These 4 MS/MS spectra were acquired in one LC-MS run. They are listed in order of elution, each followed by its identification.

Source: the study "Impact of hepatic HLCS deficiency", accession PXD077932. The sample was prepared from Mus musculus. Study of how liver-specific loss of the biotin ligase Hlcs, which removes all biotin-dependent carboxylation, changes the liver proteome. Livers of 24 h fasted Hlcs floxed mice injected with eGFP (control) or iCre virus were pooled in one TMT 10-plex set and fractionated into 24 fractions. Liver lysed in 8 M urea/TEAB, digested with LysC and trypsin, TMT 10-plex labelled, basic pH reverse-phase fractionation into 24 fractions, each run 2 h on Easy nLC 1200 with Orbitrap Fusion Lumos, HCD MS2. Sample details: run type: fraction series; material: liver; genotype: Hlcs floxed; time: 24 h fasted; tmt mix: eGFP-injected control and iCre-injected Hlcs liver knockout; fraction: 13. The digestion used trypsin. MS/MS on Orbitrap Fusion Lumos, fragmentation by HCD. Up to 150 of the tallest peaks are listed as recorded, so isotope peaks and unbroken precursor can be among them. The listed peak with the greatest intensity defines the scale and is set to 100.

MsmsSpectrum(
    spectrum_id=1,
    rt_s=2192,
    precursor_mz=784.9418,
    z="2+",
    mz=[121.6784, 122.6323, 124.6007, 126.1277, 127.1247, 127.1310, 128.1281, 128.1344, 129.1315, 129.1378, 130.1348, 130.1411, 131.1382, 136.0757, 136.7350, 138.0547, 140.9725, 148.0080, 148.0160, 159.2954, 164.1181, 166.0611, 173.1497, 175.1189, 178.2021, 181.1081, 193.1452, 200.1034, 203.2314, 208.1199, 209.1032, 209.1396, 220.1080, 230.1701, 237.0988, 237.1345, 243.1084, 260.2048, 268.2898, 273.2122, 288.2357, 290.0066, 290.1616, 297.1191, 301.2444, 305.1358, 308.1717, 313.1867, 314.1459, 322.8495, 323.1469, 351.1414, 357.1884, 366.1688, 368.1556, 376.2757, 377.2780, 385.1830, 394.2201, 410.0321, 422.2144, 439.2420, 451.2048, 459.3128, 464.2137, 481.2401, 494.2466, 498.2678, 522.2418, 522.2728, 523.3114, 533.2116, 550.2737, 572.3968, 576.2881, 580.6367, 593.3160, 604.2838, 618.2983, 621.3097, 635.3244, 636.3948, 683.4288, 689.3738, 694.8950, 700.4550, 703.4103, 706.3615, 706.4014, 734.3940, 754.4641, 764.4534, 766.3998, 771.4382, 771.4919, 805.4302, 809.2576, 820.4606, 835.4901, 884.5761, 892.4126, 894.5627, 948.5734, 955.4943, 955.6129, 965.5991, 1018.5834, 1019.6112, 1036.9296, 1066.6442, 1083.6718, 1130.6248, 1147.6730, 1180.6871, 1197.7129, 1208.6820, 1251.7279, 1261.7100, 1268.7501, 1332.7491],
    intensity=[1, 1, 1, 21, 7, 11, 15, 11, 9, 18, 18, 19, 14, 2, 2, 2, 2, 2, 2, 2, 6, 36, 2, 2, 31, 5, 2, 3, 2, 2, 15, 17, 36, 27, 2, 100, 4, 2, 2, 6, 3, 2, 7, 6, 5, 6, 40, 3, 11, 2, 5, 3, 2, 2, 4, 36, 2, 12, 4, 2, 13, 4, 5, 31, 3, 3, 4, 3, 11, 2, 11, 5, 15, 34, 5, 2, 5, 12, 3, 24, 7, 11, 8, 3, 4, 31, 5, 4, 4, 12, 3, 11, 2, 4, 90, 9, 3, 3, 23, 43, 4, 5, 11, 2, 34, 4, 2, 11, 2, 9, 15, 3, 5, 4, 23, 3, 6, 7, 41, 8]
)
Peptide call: VHANQAIAQLM(ox)K(tmt)
Certainty: almost certain
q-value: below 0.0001
Fragment annotation: 376.2757 is y1; 523.3114 is y2; 636.3948 is y3; 764.4534 is y4; 835.4901 is y5; 948.5734 is y6; 1019.6112 is y7; 1147.6730 is y8; 1261.7100 is y9; 1332.7491 is y10; 237.1345 is b2; 308.1717 is b3; 422.2144 is b4; 550.2737 is b5; 621.3097 is b6; 734.3940 is b7; 805.4302 is b8; 459.3128 is y2-CH4SO; 572.3968 is y3-CH4SO; 700.4550 is y4-CH4SO; 771.4919 is y5-CH4SO; 884.5761 is y6-CH4SO; 955.6129 is y7-CH4SO; 1083.6718 is y8-CH4SO; 1197.7129 is y9-CH4SO; 1268.7501 is y10-CH4SO; 290.1616 is b3-H2O; 604.2838 is b6-NH3; 209.1396 is a2; 394.2201 is a4; 593.3160 is a6; 706.4014 is a7; 313.1867 is internal QAI; 314.1459 is internal ANQ; 323.1469 is internal HAN; 385.1830 is internal ANQA; 451.2048 is internal HANQ; 230.1701 is whole tag; 126.1277 is reporter; 127.1247 is reporter; 127.1310 is reporter; 128.1281 is reporter; 128.1344 is reporter; 129.1315 is reporter; 129.1378 is reporter; 130.1348 is reporter; 130.1411 is reporter; 131.1382 is reporter; 377.2780 is y1 13C

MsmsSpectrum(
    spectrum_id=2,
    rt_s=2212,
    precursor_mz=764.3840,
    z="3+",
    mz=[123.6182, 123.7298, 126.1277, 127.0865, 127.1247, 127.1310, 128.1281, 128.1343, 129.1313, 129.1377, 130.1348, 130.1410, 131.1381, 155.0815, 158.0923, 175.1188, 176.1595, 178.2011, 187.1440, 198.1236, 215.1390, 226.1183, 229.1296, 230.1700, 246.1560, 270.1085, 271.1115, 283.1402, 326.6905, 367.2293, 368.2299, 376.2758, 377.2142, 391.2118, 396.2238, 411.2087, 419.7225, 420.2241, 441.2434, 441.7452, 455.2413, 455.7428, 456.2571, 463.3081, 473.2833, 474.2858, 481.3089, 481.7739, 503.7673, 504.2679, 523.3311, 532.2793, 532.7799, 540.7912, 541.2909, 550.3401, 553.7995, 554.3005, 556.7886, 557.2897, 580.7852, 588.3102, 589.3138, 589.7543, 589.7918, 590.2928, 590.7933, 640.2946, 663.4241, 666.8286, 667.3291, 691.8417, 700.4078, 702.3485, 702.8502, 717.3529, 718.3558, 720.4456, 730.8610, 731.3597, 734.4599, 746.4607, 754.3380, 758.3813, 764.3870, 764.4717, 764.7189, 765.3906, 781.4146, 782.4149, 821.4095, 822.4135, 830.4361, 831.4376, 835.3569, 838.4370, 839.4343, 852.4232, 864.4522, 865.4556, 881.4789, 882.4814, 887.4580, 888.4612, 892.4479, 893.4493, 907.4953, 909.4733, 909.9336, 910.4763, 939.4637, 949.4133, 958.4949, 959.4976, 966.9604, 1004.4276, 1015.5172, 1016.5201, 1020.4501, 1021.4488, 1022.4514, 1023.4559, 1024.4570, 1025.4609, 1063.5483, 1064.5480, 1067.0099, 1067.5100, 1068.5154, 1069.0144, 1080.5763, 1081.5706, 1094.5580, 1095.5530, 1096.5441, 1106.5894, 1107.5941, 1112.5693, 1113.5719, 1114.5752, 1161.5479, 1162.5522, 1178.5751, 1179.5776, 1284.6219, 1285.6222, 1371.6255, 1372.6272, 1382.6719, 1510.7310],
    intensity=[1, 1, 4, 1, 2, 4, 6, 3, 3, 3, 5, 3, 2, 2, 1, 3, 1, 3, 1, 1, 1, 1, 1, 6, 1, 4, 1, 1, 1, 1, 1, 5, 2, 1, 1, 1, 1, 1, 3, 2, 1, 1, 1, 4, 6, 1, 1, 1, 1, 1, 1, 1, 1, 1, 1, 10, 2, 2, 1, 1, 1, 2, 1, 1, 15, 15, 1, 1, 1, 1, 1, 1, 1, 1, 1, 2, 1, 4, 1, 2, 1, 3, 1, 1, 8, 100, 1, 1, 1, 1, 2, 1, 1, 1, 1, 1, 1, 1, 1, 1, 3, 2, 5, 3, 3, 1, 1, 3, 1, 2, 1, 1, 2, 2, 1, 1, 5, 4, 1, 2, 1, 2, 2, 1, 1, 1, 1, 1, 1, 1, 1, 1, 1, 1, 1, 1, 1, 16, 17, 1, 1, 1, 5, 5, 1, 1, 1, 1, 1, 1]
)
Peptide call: (tmt)-HREEGAPGDPGAGLEDNLAR picked at isotope +1
Certainty: almost certain
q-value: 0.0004
Fragment annotation: 175.1188 is y1; 246.1560 is y2; 473.2833 is y4; 588.3102 is y5; 717.3529 is y6; 830.4361 is y7; 887.4580 is y8; 958.4949 is y9; 1015.5172 is y10; 1112.5693 is y11; 556.7886 is y11^2+; 1284.6219 is y13; 367.2293 is b1; 523.3311 is b2; 326.6905 is b3^2+; 781.4146 is b4; 391.2118 is b4^2+; 838.4370 is b5; 419.7225 is b5^2+; 909.4733 is b6; 455.2413 is b6^2+; 503.7673 is b7^2+; 1063.5483 is b8; 532.2793 is b8^2+; 1178.5751 is b9; 589.7918 is b9^2+; 666.8286 is b11^2+; 702.3485 is b12^2+; 730.8610 is b13^2+; 158.0923 is y1-NH3; 229.1296 is y2-NH3; 456.2571 is y4-NH3; 1094.5580 is y11-H2O; 1095.5530 is y11-NH3; 821.4095 is b5-NH3; 411.2087 is b5-NH3^2+; 892.4479 is b6-NH3; 1161.5479 is b9-NH3; 580.7852 is b9-H2O^2+; 881.4789 is a6; 758.3813 is precursor-NH3^3+; 127.0865 is internal PG-CO; 155.0815 is internal PG; 226.1183 is internal GAP; 270.1085 is internal PGD; 283.1402 is internal GAPG; 396.2238 is internal PGAGL; 230.1700 is whole tag; 126.1277 is reporter; 127.1247 is reporter; 127.1310 is reporter; 128.1281 is reporter; 128.1343 is reporter; 129.1313 is reporter; 129.1377 is reporter; 130.1348 is reporter; 130.1410 is reporter; 131.1381 is reporter; 271.1115 is internal PGD 13C; 420.2241 is b5^2+ 13C; 455.7428 is b6^2+ 13C; 474.2858 is y4 13C; 504.2679 is b7^2+ 13C; 532.7799 is b8^2+ 13C; 557.2897 is y11^2+ 13C; 589.3138 is y5 13C; 590.2928 is b9^2+ 13C; 590.7933 is b9^2+ 13C2; 667.3291 is b11^2+ 13C; 702.8502 is b12^2+ 13C; 718.3558 is y6 13C; 731.3597 is b13^2+ 13C; 782.4149 is b4 13C; 822.4135 is b5-NH3 13C; 831.4376 is y7 13C; 839.4343 is b5 13C; 882.4814 is a6 13C; 888.4612 is y8 13C; 893.4493 is b6-NH3 13C; 910.4763 is b6 13C; 959.4976 is y9 13C; 1016.5201 is y10 13C; 1064.5480 is b8 13C; 1113.5719 is y11 13C; 1114.5752 is y11 13C2; 1162.5522 is b9-NH3 13C; 1179.5776 is b9 13C; 1285.6222 is y13 13C

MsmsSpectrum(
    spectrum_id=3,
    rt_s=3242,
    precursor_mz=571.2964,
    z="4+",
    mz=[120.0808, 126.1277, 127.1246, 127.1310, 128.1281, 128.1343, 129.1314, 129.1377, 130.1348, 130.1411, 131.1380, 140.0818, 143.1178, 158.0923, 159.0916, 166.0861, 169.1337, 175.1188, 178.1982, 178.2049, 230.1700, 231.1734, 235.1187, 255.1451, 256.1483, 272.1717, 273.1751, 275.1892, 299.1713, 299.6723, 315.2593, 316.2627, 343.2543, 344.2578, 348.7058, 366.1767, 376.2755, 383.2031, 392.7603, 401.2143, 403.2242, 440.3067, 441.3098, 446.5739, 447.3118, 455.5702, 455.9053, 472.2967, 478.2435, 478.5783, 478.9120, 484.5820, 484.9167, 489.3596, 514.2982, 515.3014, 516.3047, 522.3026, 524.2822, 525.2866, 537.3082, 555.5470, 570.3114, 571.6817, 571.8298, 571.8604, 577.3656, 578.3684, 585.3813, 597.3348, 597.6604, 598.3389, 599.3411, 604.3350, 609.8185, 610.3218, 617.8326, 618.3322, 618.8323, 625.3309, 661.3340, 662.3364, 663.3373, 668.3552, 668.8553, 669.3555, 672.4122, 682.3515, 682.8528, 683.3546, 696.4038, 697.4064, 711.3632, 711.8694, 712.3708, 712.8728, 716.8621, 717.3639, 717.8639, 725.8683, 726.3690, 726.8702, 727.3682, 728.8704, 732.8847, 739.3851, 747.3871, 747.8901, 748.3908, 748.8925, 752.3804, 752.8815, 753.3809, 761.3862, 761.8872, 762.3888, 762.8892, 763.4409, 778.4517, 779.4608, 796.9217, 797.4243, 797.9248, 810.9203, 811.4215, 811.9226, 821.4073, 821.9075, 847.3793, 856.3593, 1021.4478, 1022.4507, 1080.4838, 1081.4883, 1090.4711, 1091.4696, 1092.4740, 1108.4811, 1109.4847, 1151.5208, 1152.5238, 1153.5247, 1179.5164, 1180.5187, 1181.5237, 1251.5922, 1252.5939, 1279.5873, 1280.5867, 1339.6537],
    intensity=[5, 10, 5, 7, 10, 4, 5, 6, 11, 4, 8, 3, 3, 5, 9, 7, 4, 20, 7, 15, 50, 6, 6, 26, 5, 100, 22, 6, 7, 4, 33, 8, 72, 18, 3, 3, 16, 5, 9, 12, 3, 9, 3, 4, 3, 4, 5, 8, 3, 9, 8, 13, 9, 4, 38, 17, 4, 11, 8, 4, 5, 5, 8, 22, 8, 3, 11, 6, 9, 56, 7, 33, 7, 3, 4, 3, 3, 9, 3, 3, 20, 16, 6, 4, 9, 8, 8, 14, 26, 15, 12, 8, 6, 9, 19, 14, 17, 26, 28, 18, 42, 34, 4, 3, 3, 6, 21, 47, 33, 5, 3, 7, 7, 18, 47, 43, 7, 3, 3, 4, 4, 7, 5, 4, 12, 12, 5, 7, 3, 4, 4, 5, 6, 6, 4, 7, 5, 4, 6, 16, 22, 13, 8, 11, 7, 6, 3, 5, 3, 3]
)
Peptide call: (tmt)-IPHWERGEESAVM(ox)LEPR picked at isotope +1
Certainty: almost certain
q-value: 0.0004
Fragment annotation: 175.1188 is y1; 272.1717 is y2; 401.2143 is y3; 514.2982 is y4; 661.3340 is y5; 343.2543 is b1; 440.3067 is b2; 577.3656 is b3; 763.4409 is b4; 617.8326 is b8^2+; 682.3515 is b9^2+; 725.8683 is b10^2+; 761.3862 is b11^2+; 810.9203 is b12^2+; 158.0923 is y1-NH3; 255.1451 is y2-NH3; 383.2031 is y3-H2O; 597.3348 is y5-CH4SO; 696.4038 is y6-CH4SO; 716.8621 is b10-H2O^2+; 752.3804 is b11-H2O^2+; 315.2593 is a1; 159.0916 is immonium W; 230.1700 is whole tag; 126.1277 is reporter; 127.1246 is reporter; 127.1310 is reporter; 128.1281 is reporter; 128.1343 is reporter; 129.1314 is reporter; 129.1377 is reporter; 130.1348 is reporter; 130.1411 is reporter; 131.1380 is reporter; 231.1734 is whole tag 13C; 256.1483 is y2-NH3 13C; 273.1751 is y2 13C; 316.2627 is a1 13C; 344.2578 is b1 13C; 441.3098 is b2 13C; 515.3014 is y4 13C; 516.3047 is y4 13C2; 578.3684 is b3 13C; 598.3389 is y5-CH4SO 13C; 599.3411 is y5-CH4SO 13C2; 618.3322 is b8^2+ 13C; 618.8323 is b8^2+ 13C2; 662.3364 is y5 13C; 663.3373 is y5 13C2; 682.8528 is b9^2+ 13C; 683.3546 is b9^2+ 13C2; 697.4064 is y6-CH4SO 13C; 717.3639 is b10-H2O^2+ 13C; 717.8639 is b10-H2O^2+ 13C2; 726.3690 is b10^2+ 13C; 726.8702 is b10^2+ 13C2; 727.3682 is b10^2+ 13C3; 752.8815 is b11-H2O^2+ 13C; 753.3809 is b11-H2O^2+ 13C2; 761.8872 is b11^2+ 13C; 762.3888 is b11^2+ 13C2; 762.8892 is b11^2+ 13C3; 811.4215 is b12^2+ 13C; 811.9226 is b12^2+ 13C2

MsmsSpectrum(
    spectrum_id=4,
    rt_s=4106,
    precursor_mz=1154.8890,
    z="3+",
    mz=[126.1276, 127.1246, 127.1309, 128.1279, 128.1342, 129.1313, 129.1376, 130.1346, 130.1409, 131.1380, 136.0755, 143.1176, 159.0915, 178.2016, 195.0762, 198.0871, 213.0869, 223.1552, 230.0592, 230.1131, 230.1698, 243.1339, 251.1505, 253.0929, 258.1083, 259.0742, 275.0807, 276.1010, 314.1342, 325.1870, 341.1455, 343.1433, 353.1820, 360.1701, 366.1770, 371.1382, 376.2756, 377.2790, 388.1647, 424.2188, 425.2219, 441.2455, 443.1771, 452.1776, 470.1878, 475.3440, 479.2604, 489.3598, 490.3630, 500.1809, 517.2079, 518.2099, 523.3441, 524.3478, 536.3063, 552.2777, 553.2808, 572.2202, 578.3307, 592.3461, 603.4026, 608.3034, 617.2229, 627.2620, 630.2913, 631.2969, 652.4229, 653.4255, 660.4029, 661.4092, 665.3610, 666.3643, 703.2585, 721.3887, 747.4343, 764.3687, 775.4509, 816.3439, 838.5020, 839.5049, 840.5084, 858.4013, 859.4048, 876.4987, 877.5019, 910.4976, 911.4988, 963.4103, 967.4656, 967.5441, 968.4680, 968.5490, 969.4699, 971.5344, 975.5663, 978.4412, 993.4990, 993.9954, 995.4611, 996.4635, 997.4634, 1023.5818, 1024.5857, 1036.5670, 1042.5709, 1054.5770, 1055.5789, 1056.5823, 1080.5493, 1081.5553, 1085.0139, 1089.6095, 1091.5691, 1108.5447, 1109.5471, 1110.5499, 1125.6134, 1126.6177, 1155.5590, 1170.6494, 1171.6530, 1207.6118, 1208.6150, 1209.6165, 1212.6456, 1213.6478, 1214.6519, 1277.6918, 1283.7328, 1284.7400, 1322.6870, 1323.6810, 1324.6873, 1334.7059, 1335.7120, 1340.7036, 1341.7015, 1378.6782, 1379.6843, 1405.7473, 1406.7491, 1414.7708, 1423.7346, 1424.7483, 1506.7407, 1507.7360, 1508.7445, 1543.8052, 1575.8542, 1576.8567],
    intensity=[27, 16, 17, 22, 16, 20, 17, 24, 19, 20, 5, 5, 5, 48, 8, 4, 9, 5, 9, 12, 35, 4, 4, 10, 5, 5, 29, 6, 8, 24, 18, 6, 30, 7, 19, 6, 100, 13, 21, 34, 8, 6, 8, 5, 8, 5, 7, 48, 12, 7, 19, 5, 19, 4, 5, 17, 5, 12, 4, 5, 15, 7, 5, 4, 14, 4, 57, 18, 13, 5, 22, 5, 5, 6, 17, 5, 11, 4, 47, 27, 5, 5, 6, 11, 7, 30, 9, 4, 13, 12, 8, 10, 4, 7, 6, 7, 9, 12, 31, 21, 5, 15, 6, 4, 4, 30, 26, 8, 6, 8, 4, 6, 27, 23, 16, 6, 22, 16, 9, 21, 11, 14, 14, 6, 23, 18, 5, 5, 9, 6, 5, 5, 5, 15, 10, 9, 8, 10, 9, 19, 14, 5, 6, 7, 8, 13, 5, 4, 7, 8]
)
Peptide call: C(cam)NLEIIDHIVGNQPDQEM(ox)QSASEWYLK(tmt)
Certainty: highly likely
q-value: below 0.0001
Fragment annotation: 376.2756 is y1; 489.3598 is y2; 652.4229 is y3; 838.5020 is y4; 967.5441 is y5; 1054.5770 is y6; 1125.6134 is y7; 1212.6456 is y8; 1340.7036 is y9; 275.0807 is b2; 388.1647 is b3; 517.2079 is b4; 630.2913 is b5; 858.4013 is b7; 995.4611 is b8; 1108.5447 is b9; 1207.6118 is b10; 1378.6782 is b12; 1506.7407 is b13; 1036.5670 is y6-H2O; 1322.6870 is y9-H2O; 1423.7346 is y10-CH4SO; 371.1382 is b3-NH3; 500.1809 is b4-NH3; 978.4412 is b8-NH3; 360.1701 is a3; 967.4656 is a8; 1080.5493 is a9; 213.0869 is internal PD; 223.1552 is internal HI-CO; 230.1131 is internal QE-CO; 243.1339 is internal LE; 251.1505 is internal HI; 253.0929 is internal DH; 258.1083 is internal QE; 276.1010 is internal M(ox)Q; 341.1455 is internal QPD; 366.1770 is internal IDH; 470.1878 is internal PDQE; 479.2604 is internal IIDH; 617.2229 is internal PDQEM(ox); 136.0755 is immonium Y; 159.0915 is immonium W; 230.1698 is whole tag; 126.1276 is reporter; 127.1246 is reporter; 127.1309 is reporter; 128.1279 is reporter; 128.1342 is reporter; 129.1313 is reporter; 129.1376 is reporter; 130.1346 is reporter; 130.1409 is reporter; 131.1380 is reporter; 377.2790 is y1 13C; 490.3630 is y2 13C; 518.2099 is b4 13C; 631.2969 is b5 13C; 653.4255 is y3 13C; 839.5049 is y4 13C; 840.5084 is y4 13C2; 968.4680 is a8 13C; 968.5490 is y5 13C; 969.4699 is a8 13C2; 996.4635 is b8 13C; 997.4634 is b8 13C2; 1055.5789 is y6 13C; 1056.5823 is y6 13C2; 1081.5553 is a9 13C; 1109.5471 is b9 13C; 1110.5499 is b9 13C2; 1126.6177 is y7 13C; 1208.6150 is b10 13C; 1209.6165 is b10 13C2; 1213.6478 is y8 13C; 1214.6519 is y8 13C2; 1323.6810 is y9-H2O 13C; 1324.6873 is y9-H2O 13C2; 1341.7015 is y9 13C; 1379.6843 is b12 13C; 1424.7483 is y10-CH4SO 13C; 1507.7360 is b13 13C; 1508.7445 is b13 13C2